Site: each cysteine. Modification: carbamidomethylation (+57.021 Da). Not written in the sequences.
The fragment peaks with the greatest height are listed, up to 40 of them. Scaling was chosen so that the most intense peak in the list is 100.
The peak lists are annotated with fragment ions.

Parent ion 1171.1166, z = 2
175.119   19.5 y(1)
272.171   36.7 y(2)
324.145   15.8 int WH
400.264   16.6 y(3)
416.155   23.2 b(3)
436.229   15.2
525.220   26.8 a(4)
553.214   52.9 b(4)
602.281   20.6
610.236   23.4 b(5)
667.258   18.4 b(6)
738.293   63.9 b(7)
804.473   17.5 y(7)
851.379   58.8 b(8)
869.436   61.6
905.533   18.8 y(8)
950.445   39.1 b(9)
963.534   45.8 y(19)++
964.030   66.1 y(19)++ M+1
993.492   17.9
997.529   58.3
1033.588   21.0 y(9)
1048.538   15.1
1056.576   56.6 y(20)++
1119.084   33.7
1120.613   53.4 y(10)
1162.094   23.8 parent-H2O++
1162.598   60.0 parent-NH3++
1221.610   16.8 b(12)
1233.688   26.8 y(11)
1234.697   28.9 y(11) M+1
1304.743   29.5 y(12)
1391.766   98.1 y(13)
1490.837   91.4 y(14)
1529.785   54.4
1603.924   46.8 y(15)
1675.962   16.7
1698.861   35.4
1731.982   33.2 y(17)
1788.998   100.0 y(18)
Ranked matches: {"NDWHGGAIVSALSQTGSLFKPR": 0.90}
Molecular formula: C104H161N31O31; Precursor error: +9.0 ppm; Share of listed intensity explained: 79%; Source protein: Small ribosomal subunit protein mS29 (DAP3, P51398); Location: 299-320; Residues the ladder does not order: N1-D2, G16-F19

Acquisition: Sample origin: Homo sapiens. Sample conditions: strain: HEK293T; material: cells; treatment: paclitaxel (mitotic arrest); time: mitosis; medium: DMEM with 10% fetal bovine serum; extract: anti-FLAG immunoprecipitation, in-gel digest. The protease used was trypsin. Recorded with HCD fragmentation (instrument: Q Exactive HF).